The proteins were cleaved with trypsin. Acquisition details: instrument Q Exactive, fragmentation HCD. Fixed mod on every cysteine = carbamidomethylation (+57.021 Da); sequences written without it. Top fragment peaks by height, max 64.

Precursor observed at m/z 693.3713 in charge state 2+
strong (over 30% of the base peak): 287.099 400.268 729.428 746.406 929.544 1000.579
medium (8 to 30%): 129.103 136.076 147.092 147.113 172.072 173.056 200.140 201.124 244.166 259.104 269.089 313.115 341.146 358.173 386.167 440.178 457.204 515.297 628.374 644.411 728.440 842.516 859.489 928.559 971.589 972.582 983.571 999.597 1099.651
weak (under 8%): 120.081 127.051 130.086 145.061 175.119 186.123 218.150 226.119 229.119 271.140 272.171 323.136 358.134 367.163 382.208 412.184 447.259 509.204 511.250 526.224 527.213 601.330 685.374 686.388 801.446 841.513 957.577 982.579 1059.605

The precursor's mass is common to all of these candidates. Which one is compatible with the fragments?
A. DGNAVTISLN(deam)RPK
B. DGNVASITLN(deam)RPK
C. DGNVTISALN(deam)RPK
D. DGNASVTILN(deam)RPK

B fits best. Matched fragment ions of the b and y series: 11 for A, 14 for B, 10 for C and 10 for D.

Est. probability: 99%
Fragment annotation: y1-H2O = 129.103; y1-NH3 = 130.086; a2 = 145.061; y1 = 147.113; int. GN = 172.072; b2 = 173.056; int. SI = 201.124; int. LN(deam) = 229.119; y2 = 244.166; a3 = 259.104; b3-H2O = 269.089; int. GNV = 271.140; b3 = 287.099; a4 = 358.173; b4 = 386.167; y3 = 400.268; b5-NH3 = 440.178; b5 = 457.204; y4 = 515.297; b6-H2O = 526.224; b6-NH3 = 527.213; y5 = 628.374; y6 = 729.428; y7 = 842.516; y8 = 929.544; y9-H2O = 982.579; y9 = 1000.579; y10 = 1099.651